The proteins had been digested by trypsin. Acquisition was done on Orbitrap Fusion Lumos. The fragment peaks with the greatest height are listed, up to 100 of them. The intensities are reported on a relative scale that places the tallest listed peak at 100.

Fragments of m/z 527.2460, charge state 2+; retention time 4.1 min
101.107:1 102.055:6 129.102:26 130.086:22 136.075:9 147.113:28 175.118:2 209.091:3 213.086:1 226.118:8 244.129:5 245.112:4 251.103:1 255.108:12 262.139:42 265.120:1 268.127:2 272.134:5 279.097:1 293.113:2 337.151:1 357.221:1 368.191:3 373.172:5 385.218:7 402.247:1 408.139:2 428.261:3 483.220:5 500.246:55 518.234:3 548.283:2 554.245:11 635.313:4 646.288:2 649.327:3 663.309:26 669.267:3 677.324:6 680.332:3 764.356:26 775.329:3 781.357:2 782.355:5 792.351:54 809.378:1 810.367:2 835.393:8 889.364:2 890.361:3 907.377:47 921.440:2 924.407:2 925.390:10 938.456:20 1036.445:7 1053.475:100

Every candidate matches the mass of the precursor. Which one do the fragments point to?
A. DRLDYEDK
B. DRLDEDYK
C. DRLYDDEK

DRLDYEDK, option A. The counts of b and y ions that match are 12 for A, 9 for B and 9 for C.

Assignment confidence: 0.99
Marked peaks: 147.113: y1, 262.139: y2, 554.245: y4, 669.267: y5, 782.355: y6, 938.456: y7, 272.134: b2, 385.218: b3, 500.246: b4, 663.309: b5, 792.351: b6, 907.377: b7, 129.102: y1-H2O, 130.086: y1-NH3, 244.129: y2-H2O, 245.112: y2-NH3, 373.172: y3-H2O, 255.108: b2-NH3, 368.191: b3-NH3, 483.220: b4-NH3, 775.329: b6-NH3, 889.364: b7-H2O, 357.221: a3, 635.313: a5, 764.356: a6, 518.234: prec-H2O++, 251.103: int DY-CO, 265.120: int YE-CO, 279.097: int DY, 293.113: int YE, 408.139: int DYE, 548.283: int RLDY, 101.107: imm K, 102.055: imm E, 136.075: imm Y